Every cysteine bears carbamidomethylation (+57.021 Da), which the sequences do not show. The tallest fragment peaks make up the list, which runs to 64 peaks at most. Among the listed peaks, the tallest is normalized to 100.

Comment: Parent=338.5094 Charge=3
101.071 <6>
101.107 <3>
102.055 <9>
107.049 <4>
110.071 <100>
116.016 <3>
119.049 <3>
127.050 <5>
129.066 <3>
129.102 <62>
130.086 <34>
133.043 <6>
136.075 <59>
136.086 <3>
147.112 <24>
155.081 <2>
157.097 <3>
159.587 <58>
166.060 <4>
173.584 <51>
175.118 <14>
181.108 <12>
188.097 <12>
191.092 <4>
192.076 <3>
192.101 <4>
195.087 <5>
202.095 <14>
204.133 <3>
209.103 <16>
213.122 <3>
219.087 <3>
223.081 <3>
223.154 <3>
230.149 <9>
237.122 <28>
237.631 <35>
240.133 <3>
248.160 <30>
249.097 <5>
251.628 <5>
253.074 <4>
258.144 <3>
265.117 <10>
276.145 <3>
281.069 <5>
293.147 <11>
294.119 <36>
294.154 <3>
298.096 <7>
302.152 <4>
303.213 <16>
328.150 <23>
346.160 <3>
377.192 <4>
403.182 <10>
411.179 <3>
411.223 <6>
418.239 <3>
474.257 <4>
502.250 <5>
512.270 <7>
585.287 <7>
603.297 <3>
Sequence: HAHGVTYTK
ID confidence: confident, 99%
Not ruled out: none close
Molecular formula: C45H68N14O13
Theoretical neutral mass: 1012.5090 Da
Error: -2.6 ppm
Matched intensity: 67%
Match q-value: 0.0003
Protein's organism: Rattus norvegicus
Precursor neutral mass: 1012.506 Da
Peptide ends: one end was not made by the enzyme
Residues the ladder does not order: H1-A2
Assigned peaks:
101.107  Imm-K
110.071  Imm-H
129.102  y1-H2O
130.086  y1-NH3
136.075  Imm-Y
147.112  y1
157.097  int. GV
173.584  b3^2
181.108  a2
191.092  b2-H2O
195.087  int. HG
202.095  b4^2
209.103  b2
230.149  y2-H2O
237.122  int. TY-CO
240.133  int. GVT-H2O
248.160  y2
251.628  b5^2
258.144  int. GVT
265.117  int. TY
293.147  b6-H2O^2
294.154  int. HGV
302.152  b6^2
328.150  b3-H2O
346.160  b3
403.182  b4
411.223  y3
474.257  a5
502.250  b5
512.270  y4
585.287  b6-H2O
603.297  b6

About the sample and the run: Sample organism: Rattus norvegicus. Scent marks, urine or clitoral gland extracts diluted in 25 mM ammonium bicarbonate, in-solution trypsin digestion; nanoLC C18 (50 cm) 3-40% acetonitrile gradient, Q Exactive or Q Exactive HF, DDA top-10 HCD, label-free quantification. Conditions of this sample: method: nanoLC-MS/MS, data-dependent acquisition, label-free. The proteins were cleaved with trypsin.